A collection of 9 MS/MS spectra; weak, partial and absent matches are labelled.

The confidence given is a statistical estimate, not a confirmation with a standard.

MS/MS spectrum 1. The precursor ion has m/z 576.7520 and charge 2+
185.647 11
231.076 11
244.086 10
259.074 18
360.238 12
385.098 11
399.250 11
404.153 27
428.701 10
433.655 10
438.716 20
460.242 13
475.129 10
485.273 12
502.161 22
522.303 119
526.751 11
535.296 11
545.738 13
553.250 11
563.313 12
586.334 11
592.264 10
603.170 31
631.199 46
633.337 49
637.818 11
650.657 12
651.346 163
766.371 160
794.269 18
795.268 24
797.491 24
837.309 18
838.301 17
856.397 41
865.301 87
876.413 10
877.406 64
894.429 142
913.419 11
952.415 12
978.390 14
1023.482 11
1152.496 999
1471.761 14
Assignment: M(ox)E(-h2o)QDEYALR [0.90]
Formula: C48H73N13O18S
Error: -2.0 ppm
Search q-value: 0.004
From protein: Trifunctional enzyme subunit beta, mitochondrial (Hadhb, Q99JY0)
Protein's organism: Mus musculus
Annotation: 522.303 y4 | 651.346 y5 | 766.371 y6 | 894.429 y7 | 259.074 b2 | 502.161 b4 | 631.199 b5 | 794.269 b6 | 865.301 b7 | 978.390 b8 | 633.337 y5-H2O | 876.413 y7-H2O | 877.406 y7-NH3 | 438.716 y7-H2O++ | 231.076 a2 | 837.309 a7 | 1152.496 precursor

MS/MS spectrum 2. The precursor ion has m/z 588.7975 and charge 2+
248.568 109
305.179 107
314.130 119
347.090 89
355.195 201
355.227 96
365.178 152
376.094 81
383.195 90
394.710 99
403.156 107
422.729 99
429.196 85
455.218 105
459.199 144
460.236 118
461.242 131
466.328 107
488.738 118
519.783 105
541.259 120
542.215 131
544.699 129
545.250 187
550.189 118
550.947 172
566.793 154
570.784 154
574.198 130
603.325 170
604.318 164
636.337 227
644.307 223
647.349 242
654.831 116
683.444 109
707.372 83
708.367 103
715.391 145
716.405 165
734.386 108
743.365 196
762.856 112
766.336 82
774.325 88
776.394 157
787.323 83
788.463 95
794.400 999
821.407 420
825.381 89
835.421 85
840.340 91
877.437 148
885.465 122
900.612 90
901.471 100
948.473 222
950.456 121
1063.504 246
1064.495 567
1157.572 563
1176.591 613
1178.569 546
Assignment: IDAT(-h2o)SASMLASK [0.85]
Formula: C49H85N13O18S
Error: -4.4 ppm
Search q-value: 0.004
From protein: Protein disulfide-isomerase A4 (Pdia4, P08003)
Protein's organism: Mus musculus
Annotation: 305.179 y3 | 636.337 y6 | 707.372 y7 | 794.400 y8 | 877.437 y9 | 948.473 y10 | 1063.504 y11 | 383.195 b4 | 541.259 b6 | 776.394 y8-H2O | 365.178 b4-H2O | 355.195 a4 | 1176.591 precursor

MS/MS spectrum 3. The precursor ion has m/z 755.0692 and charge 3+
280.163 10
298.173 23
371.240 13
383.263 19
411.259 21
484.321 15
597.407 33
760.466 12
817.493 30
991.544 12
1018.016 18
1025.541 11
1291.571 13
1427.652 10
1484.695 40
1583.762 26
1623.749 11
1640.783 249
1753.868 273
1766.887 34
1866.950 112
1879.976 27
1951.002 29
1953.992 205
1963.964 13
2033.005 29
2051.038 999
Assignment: IVPSIIGVNNQEC(cam)GYILPVR plus a sodium ion in place of a proton (+21.982 Da), site not determined [0.90]
From protein: Carboxylesterase 5A (Ces5a, Q6AW46)
Protein's organism: Mus musculus
Annotation: 371.240 y3 | 484.321 y4 | 597.407 y5 | 760.466 y6 | 817.493 y7 | 1484.695 y12 | 1583.762 y13 | 1640.783 y14 | 1753.868 y15 | 1866.950 y16 | 1953.992 y17 | 2051.038 y18 | 1623.749 y14-NH3 | 298.173 int. PSI | 383.263 int. IIGV | 411.259 int. PSII

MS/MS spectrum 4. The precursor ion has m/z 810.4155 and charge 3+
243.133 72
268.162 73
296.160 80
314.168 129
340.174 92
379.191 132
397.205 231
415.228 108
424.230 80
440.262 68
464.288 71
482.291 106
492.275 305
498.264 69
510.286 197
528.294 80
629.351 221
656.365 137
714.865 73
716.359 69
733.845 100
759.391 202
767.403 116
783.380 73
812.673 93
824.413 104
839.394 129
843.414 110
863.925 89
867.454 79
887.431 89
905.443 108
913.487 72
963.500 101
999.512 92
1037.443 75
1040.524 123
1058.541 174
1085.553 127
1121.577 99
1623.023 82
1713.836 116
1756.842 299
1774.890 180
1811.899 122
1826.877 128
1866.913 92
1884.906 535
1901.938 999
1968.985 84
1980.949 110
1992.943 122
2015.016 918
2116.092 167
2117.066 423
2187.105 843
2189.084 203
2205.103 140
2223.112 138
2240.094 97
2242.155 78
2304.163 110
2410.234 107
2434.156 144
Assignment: ELATLQQQSPEHSLTHPELTVA [0.90]
Formula: C105H169N29O37
Error: +0.5 ppm
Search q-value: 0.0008
From protein: Ras GTPase-activating-like protein IQGAP1 (Iqgap1, Q9JKF1)
Protein's organism: Mus musculus
Annotation: 629.351 y6 | 867.454 y8 | 759.391 y14++ | 887.431 y16++ | 1901.938 y17 | 2015.016 y18 | 2116.092 y19 | 1058.541 y19++ | 2187.105 y20 | 243.133 b2 | 314.168 b3 | 528.294 b5 | 656.365 b6 | 999.512 b9 | 1756.842 y16-NH3 | 1884.906 y17-NH3 | 1085.553 y20-NH3++ | 296.160 b3-H2O | 397.205 b4-H2O | 510.286 b5-H2O | 767.403 b7-NH3 | 716.359 b13-H2O++ | 2223.112 b20-H2O | 498.264 int. LQQQ

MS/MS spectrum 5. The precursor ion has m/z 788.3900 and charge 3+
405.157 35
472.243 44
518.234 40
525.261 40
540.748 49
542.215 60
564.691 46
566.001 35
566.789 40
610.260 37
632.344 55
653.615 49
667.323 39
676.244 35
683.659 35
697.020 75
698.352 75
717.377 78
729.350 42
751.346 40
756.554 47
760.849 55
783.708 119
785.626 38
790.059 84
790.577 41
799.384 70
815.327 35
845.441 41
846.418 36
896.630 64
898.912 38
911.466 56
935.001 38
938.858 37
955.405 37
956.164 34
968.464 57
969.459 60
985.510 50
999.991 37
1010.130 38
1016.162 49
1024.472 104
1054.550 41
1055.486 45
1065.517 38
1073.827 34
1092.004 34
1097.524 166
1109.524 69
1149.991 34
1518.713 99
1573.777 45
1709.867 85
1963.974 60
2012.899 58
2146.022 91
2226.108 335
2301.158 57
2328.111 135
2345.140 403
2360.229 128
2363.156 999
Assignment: HPC(cam)FIIAEIGQN(deam)HQGDIDVAK [0.55]
Annotation: 717.377 y7 | 845.441 y8 | 1097.524 y10 | 698.352 y13++ | 911.466 y17++ | 2226.108 y20 | 542.215 b4 | 968.464 b8 | 1518.713 b13 | 2146.022 b19 | 540.748 y10-NH3++ | 846.418 y16-NH3++ | 751.346 b13-NH3++ | 2363.156 precursor | 405.157 int. PC(cam)F | 969.459 b8 isotope

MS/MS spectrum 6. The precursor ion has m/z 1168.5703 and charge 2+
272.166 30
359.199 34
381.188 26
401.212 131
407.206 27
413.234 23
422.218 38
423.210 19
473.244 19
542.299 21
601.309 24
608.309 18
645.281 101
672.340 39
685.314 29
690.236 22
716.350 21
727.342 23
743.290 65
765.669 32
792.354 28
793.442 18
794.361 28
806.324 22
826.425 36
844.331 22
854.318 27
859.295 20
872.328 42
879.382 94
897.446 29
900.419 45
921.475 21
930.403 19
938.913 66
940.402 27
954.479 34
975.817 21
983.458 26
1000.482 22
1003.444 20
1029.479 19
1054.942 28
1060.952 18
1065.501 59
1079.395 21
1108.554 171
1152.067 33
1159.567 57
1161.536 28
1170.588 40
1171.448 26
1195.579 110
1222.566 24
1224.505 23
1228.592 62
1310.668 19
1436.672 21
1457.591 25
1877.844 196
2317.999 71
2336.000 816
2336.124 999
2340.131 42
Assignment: GYSLYTGGTGALSPGGPQAQNSPR [0.90]
Formula: C100H154N30O35
Error: +2.9 ppm
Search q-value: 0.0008
From protein: EMILIN-1 (Emilin1, Q99K41)
Protein's organism: Mus musculus
Annotation: 359.199 y3 | 473.244 y4 | 601.309 y5 | 672.340 y6 | 897.446 y8 | 954.479 y9 | 1108.554 y11 | 1195.579 y12 | 826.425 y18++ | 685.314 b6 | 900.419 b9 | 1228.592 b13 | 1159.567 precursor-H2O++ | 2336.124 precursor

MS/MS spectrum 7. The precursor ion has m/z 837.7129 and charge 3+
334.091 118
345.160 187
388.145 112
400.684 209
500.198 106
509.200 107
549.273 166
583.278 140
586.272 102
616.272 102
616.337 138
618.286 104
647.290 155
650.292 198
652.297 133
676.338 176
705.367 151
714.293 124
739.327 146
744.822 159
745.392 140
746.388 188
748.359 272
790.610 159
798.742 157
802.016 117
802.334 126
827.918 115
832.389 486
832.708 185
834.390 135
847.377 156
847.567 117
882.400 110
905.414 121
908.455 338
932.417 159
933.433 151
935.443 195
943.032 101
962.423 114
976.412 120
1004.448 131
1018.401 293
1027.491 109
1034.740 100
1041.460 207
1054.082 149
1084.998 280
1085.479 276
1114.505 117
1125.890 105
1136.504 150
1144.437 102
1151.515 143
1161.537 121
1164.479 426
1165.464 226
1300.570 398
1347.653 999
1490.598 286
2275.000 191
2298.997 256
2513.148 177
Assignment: C(cam)GDASRPN(deam)SAFPDNLYEC(cam)LPVK [0.75]
Annotation: 616.337 y5 | 745.392 y6 | 908.455 y7 | 1347.653 y11 | 509.200 b10++ | 1164.479 b11 | 1490.598 b14 | 802.334 b15++ | 500.198 b10-H2O++

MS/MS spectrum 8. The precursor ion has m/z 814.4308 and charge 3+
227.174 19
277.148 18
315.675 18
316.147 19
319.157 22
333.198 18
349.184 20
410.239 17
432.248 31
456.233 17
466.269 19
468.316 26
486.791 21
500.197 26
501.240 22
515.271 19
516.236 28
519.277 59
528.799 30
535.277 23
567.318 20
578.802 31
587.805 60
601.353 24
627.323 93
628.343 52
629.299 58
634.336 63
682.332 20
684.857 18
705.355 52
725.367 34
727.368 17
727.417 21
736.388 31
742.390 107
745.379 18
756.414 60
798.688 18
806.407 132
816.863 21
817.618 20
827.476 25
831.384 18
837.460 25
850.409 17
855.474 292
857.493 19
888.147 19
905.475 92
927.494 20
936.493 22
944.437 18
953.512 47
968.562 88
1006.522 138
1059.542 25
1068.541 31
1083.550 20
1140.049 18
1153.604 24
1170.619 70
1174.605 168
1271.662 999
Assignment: LLLQC(cam)QVISDPPATVTWSLN(deam)GK [0.95]
Formula: C109H177N27O34S
Error: +1.4 ppm
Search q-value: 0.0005
From protein: Myosin light chain kinase, smooth muscle (Mylk, Q6PDN3)
Protein's organism: Mus musculus
Annotation: 319.157 y3 | 432.248 y4 | 519.277 y5 | 705.355 y6 | 806.407 y7 | 905.475 y8 | 1006.522 y9 | 1174.605 y11 | 587.805 y11++ | 1271.662 y12 | 227.174 b2 | 468.316 b4 | 628.343 b5 | 756.414 b6 | 855.474 b7 | 968.562 b8 | 1170.619 b10 | 1059.542 y10-H2O | 578.802 y11-H2O++ | 627.323 y12-H2O++ | 837.460 b7-H2O | 1153.604 b10-NH3 | 827.476 a7 | 466.269 int. PPATV

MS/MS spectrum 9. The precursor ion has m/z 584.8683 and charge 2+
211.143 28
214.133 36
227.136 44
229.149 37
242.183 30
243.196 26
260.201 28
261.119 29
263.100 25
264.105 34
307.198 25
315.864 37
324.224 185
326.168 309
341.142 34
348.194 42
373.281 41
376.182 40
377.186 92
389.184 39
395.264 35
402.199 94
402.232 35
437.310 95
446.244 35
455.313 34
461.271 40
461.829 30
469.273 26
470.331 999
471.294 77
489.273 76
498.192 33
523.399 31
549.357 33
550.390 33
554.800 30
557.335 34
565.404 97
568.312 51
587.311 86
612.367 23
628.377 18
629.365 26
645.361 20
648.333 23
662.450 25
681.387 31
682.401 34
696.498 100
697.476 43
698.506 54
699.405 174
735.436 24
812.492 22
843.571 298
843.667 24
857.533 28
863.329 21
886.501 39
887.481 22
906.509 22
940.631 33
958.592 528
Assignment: (+26)-ALDFILPLIK [0.80]
Annotation: 373.281 y3 | 470.331 y4 | 696.498 y6 | 843.571 y7 | 958.592 y8 | 211.143 b2 | 326.168 b3 | 699.405 b6 | 568.312 b5-H2O | 681.387 b6-H2O | 263.100 int. DF | 324.224 int. ILP | 437.310 int. ILPL | 471.294 int. FILP

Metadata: Source species: Mus musculus. The proteins underwent trypsin digestion. Measurements were performed with timsTOF Pro as the instrument. Peaks come from MaxQuant's processed lists, in which most multiply charged fragments are given as 1+.